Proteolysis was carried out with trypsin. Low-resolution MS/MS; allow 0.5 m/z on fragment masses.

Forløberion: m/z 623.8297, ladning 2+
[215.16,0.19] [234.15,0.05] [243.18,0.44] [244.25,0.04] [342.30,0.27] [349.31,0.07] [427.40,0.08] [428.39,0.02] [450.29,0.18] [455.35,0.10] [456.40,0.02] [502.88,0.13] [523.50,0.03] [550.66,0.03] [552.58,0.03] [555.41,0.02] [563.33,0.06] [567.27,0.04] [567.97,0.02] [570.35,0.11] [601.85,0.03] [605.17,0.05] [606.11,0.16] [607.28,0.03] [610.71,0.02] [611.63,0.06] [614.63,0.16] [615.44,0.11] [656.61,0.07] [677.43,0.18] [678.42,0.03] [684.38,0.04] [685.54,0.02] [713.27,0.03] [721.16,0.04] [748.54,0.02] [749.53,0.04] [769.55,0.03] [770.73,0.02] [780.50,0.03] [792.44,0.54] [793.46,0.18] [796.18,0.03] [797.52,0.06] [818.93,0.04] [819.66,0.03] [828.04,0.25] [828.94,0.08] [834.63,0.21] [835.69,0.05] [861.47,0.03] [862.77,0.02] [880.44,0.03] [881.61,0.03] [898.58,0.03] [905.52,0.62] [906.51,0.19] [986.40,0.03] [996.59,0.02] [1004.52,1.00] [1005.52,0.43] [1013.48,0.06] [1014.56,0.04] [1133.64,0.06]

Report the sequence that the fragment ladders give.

The precursor at m/z 623.8297 with charge 2+ has a neutral mass of 1245.645 Da.

y series, C-terminal residue first, counted from water plus a proton (19.018):
y2 234.15: +215.13 = a mass that would fit K/Q + S, or N + T
y3 349.31: +115.16 = D
y4 450.29: +100.98 = T
y5 563.33: +113.04 = L/I
y6 677.43: +114.10 = N
y7 792.44: +115.01 = D
y8 905.52: +113.08 = L/I
y9 1004.52: +99.00 = V
y10 1133.64: +129.12 = E
Whole peptide (MH+) minus the last y ion: 113.01 = L/I

With a proton (1.007) as the starting point, the b ladder from the N-terminus reads:
b2 243.18: +242.17 = a mass that would fit E + L/I, or K/Q + N
b3 342.30: +99.12 = V
b4 455.35: +113.05 = L/I
b5 570.35: +115.00 = D
b6 684.38: +114.03 = N
b7 797.52: +113.14 = L/I
b8 898.58: +101.06 = T
b9 1013.48: +114.90 = D
What is left from the last b ion to MH+ less water: 215.16 = a mass that would fit K/Q + S, or N + T

That gives LEVLDNLTD<215.13>; these steps do not settle the rest. Leu and Ile weigh the same, so both are written L.

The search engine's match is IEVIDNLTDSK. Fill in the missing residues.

The gap of 215.13 is SK, calculated 215.127.
Calculated mass 1245.645 Da; observed 1245.645 Da.

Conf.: 0.99
Explained peaks:
a2: 215.16
y2: 234.15
b2: 243.18
b3: 342.30
y3: 349.31
a4: 427.40
y4: 450.29
b4: 455.35
b4 M+1: 456.40
y9(2+): 502.88
y5: 563.33
b5: 570.35
y6: 677.43
y6 M+1: 678.42
b6: 684.38
b6 M+1: 685.54
a7: 769.55
b7-17: 780.50
y7: 792.44
y7 M+1: 793.46
b7: 797.52
b8-18: 880.44
b8-17: 881.61
b8: 898.58
y8: 905.52
y8 M+1: 906.51
b9-17: 996.59
y9: 1004.52
y9 M+1: 1005.52
b9: 1013.48
b9 M+1: 1014.56
y10: 1133.64